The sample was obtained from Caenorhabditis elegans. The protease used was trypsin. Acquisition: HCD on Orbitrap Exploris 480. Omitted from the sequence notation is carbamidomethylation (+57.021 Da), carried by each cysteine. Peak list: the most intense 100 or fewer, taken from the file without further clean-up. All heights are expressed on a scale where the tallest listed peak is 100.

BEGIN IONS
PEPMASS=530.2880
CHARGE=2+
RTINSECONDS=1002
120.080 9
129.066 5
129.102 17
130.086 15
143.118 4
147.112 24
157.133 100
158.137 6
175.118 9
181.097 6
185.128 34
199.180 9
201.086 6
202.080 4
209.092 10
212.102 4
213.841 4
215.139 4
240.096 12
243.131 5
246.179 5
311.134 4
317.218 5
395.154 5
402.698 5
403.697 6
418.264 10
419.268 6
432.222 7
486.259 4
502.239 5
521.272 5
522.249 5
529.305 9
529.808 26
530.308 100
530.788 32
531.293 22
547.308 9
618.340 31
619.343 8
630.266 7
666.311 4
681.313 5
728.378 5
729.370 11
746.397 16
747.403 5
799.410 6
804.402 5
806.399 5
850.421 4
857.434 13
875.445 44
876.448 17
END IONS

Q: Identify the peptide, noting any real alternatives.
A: AIEQAETAVK (prob. 0.99)

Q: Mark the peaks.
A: y1-H2O at 129.102, y1-NH3 at 130.086, y1 at 147.112, a2 at 157.133, a2 isotope at 158.137, b2 at 185.128, internal AE at 201.086, internal IE-CO at 215.139, internal IE at 243.131, y2 at 246.179, y3 at 317.218, y4 at 418.264, y4 isotope at 419.268, y9-NH3^2 at 486.259, precursor-H2O^2 at 521.272, y5 at 547.308, y6 at 618.340, y6 isotope at 619.343, y7-H2O at 728.378, y7-NH3 at 729.370, y7 at 746.397, y7 isotope at 747.403, y8-H2O at 857.434, y8 at 875.445, y8 isotope at 876.448

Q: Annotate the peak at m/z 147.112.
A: m/z 147.112 corresponds to y1, i.e. the last residue (K), charge 1+.